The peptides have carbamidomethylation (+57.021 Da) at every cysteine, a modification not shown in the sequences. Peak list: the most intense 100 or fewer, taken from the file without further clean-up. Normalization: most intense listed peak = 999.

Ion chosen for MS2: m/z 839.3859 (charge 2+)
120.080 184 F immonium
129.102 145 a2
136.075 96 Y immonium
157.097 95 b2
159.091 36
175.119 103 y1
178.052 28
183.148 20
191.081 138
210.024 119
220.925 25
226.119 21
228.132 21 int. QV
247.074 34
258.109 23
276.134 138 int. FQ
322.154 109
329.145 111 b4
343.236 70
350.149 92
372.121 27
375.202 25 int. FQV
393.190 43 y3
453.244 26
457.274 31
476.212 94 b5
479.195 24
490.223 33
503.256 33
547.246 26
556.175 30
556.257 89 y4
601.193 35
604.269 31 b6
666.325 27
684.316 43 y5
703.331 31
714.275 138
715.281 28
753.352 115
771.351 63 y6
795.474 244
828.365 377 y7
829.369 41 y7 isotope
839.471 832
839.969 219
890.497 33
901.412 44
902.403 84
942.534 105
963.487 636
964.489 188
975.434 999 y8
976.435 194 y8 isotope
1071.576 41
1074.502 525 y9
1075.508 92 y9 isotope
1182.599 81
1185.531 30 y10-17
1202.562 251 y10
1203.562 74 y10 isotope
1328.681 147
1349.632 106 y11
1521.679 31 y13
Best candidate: GVGDFQVFGSQYSMR
Estimated confidence: 99%
Also possible: n/a
Modifications: none | Calculated mass: 1676.7617 Da | Matched intensity: 50% | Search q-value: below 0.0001 | From protein: Multidrug resistance protein MexB (mexB, P52002) | Location: 171-185 | Taxon: Pseudomonas aeruginosa | Residues the ladder does not order: G1-V2, G3-D4, S13-M14

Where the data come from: The sample was sourced from Pseudomonas aeruginosa PAO1. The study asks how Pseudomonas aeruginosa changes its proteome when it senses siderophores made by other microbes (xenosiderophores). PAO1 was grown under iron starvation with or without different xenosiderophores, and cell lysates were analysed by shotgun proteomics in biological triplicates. Conditions of this sample: strain: PAO1; material: cell lysate; medium: iron-starvation medium. The protease used was trypsin. The spectra were recorded on Q Exactive.